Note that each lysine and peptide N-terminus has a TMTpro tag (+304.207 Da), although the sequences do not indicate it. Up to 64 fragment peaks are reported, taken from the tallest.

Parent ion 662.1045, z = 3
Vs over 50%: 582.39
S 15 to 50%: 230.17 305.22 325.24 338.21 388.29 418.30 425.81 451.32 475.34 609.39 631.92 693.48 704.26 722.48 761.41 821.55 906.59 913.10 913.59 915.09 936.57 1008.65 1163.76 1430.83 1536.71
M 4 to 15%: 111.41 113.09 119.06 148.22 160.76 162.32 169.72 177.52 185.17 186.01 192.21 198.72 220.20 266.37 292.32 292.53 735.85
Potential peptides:
  LKVVDVIGTK [0.99]
Chemical formula: C73[13C]21H165N15[15N]6O23
Calculated monoisotopic mass: 1983.2914 Da
Error: +0.1 ppm
Share of listed intensity explained: 46%
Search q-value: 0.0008
Measured neutral mass: 1983.292 Da
Stretches of unproven order: G8-T9
Assigned peaks: 305.22 -> whole tag, 418.30 -> b1, 425.81 -> b2++, 451.32 -> y1, 475.34 -> b3++, 582.39 -> b5++, 609.39 -> y3, 631.92 -> b6++, 722.48 -> y4, 821.55 -> y5, 936.57 -> y6, 1163.76 -> b5

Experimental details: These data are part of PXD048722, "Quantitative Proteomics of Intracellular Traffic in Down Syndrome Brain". This sample is of Mus musculus origin. Conditions of this sample: strain: Ts65Dn x B6C3F1 offspring; material: cerebral cortex synaptic fraction; extract: Triton-insoluble synaptic fraction. Protease used: trypsin. The spectra were recorded on Orbitrap Fusion.